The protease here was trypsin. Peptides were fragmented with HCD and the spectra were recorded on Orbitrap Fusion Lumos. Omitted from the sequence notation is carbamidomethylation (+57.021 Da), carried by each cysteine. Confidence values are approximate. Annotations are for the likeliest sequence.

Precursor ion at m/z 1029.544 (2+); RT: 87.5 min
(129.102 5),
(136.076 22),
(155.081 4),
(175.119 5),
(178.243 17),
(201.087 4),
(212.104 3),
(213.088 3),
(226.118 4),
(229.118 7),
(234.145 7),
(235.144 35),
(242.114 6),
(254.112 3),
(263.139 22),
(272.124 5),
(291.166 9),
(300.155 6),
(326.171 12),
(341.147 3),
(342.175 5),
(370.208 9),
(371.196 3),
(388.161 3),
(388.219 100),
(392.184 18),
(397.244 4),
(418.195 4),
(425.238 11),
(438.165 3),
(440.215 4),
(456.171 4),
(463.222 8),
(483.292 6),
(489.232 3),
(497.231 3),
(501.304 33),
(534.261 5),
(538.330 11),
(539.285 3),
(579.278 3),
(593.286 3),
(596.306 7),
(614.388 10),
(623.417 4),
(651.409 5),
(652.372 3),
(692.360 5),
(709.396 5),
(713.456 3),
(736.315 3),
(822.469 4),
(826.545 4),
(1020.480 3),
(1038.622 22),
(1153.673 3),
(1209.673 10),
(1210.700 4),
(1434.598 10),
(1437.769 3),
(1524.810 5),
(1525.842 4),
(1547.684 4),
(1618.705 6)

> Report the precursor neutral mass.
Subtract 1.00728 from the m/z and multiply the result by 2: 2057.073 Da.

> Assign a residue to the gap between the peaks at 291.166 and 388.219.
The peaks are 97.053 apart, matching proline (P) with residue mass 97.053.

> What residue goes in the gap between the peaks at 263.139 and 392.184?
The gap amounts to 129.045; the matching residue is glutamate (E) at residue mass 129.043.

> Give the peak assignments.
129.102 y1-H2O | 136.076 imm. Y | 155.081 PG internal | 201.087 EA internal | 212.104 NP internal | 213.088 PD internal | 229.118 VE internal | 234.145 y2 | 235.144 a2 | 242.114 PGS internal | 254.112 EAA-H2O internal | 263.139 b2 | 272.124 EAA internal | 291.166 y3 | 300.155 VEA internal | 326.171 PDL internal | 370.208 y4-H2O | 371.196 y4-NH3 | 388.219 y4 | 392.184 b3 | 425.238 PDLV internal | 440.215 NPDL internal | 463.222 b4 | 483.292 y5-H2O | 501.304 y5 | 534.261 b5 | 614.388 y6 | 651.409 PDLVIL internal | 713.456 y7 | 736.315 b7 | 826.545 y8 | 1020.480 b10 | 1038.622 y10 | 1209.673 y12 | 1524.810 y15

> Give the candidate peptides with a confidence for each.
#1 YVEAASDLGNPDLVILPGSK, 99%

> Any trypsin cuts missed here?
No site was missed.

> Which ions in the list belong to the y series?
y2, y3, y4, y5, y6, y7, y8, y10, y12 and y15.

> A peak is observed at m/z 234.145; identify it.
m/z 234.145 is y2: the last 2 residues (SK), charge 1+.

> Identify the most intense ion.
m/z 388.219 = y4; the last 4 residues (PGSK), charge 1+.